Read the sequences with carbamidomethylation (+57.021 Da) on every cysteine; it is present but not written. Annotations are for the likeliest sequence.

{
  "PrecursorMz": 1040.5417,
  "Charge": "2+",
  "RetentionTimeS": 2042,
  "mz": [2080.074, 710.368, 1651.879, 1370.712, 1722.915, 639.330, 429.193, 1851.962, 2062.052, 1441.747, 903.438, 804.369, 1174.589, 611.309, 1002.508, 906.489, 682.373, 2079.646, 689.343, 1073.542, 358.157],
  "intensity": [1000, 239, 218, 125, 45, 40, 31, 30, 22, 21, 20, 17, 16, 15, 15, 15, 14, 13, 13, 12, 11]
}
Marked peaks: 358.157 is b3, 429.193 is b4, 639.330 is b6, 682.373 is a7, 689.343 is y7, 710.368 is b7, 804.369 is y8, 903.438 is y9, 906.489 is b9, 1002.508 is y10, 1073.542 is y11, 1174.589 is y12, 1370.712 is y14, 1441.747 is y15, 1651.879 is y17, 1722.915 is y18, 1851.962 is y19, 2080.074 is precursor
Potential peptides:
1. VEEAPLAPVTAVVDGTSEAPK (0.99)
Modified residues: none | Chemical formula: C91H150N22O33 | Precursor error: -2.3 ppm | Intensity explained: 97% | Backbone bonds with an ion: 11 of 20 | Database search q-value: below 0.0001 | Source protein: PH domain-containing protein (PDIGIT_LOCUS1095, A0A9W4U303) | Residues: 445-465 | Observed mass: 2079.069 Da | Stretches of unproven order: V1-E2, P5-L6, P8-V9, G15-K21

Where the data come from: The sample material stems from Periconia digitata. Experimental condition: strain: Y3 (CNCM I-4278); material: mycelium. enzyme=trypsin. Acquired on timsTOF Pro.